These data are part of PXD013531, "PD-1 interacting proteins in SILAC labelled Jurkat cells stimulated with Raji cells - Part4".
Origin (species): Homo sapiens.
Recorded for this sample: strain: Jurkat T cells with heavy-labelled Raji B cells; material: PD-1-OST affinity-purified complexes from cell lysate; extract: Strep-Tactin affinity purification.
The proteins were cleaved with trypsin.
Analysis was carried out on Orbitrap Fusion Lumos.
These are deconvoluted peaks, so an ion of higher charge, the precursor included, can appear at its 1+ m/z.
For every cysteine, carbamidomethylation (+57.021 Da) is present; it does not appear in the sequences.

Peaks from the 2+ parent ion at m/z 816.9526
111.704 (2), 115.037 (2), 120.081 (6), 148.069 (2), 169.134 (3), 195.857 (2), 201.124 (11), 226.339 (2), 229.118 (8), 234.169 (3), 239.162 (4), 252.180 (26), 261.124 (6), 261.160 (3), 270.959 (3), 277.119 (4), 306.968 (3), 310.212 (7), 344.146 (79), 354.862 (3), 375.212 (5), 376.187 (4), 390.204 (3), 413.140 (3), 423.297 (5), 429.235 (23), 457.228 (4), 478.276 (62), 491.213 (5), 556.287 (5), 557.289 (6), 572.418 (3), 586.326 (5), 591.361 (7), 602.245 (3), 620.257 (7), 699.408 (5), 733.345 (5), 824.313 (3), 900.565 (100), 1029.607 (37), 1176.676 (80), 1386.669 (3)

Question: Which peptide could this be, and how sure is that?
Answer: LDDIFEPVLIPEPK(+8.01) - secure

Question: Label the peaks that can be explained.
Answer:
* 120.081 = imm(F)
* 201.124 = a2
* 229.118 = b2
* 234.169 = y2-H2O
* 252.180 = y2
* 261.160 = internal IF
* 277.119 = internal FE
* 310.212 = internal PVL
* 344.146 = b3
* 376.187 = internal DIF
* 390.204 = internal IFE
* 423.297 = internal PVLI
* 429.235 = a4
* 457.228 = b4
* 478.276 = y4
* 491.213 = internal DDIF
* 591.361 = y5
* 733.345 = b6
* 900.565 = y8
* 1029.607 = y9
* 1176.676 = y10

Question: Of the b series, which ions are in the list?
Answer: b2, b3, b4 and b6.

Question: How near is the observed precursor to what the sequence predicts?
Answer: Theoretical m/z 816.9524; mass error +0.3 ppm.